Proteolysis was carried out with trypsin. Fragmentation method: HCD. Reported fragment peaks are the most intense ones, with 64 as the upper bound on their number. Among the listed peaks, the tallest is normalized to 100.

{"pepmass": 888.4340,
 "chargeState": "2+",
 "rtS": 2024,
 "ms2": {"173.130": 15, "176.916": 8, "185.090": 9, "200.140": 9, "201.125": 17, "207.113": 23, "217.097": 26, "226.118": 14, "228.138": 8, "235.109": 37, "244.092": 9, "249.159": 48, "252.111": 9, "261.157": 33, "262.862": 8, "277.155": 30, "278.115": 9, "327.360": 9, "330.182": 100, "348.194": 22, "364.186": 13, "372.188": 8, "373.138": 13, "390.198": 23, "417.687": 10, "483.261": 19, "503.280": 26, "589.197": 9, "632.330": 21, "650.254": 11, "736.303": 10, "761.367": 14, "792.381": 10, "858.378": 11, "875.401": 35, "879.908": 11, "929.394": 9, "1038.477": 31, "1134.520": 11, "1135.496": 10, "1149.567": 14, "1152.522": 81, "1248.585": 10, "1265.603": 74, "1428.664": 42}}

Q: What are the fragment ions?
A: 261.157 [y2], 390.198 [y3], 503.280 [y4], 632.330 [y5], 761.367 [y6], 875.401 [y7], 1038.477 [y8], 1152.522 [y9], 1265.603 [y10], 1428.664 [y11], 235.109 [b2], 348.194 [b3], 372.188 [y3-18], 858.378 [y7-17], 1134.520 [y9-18], 1135.496 [y9-17], 1248.585 [y10-17], 217.097 [b2-18], 330.182 [b3-18], 207.113 [a2], 879.908 [parent-17^2], 173.130 [internal SL-28], 201.125 [internal SL], 244.092 [internal NE], 249.159 [internal LY-28], 277.155 [internal LY], 278.115 [internal NY], 364.186 [internal SLY], 373.138 [internal NEE]

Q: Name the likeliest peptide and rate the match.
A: FSLYINYNEELENK
Probability correct: 0.99
Could also be: none found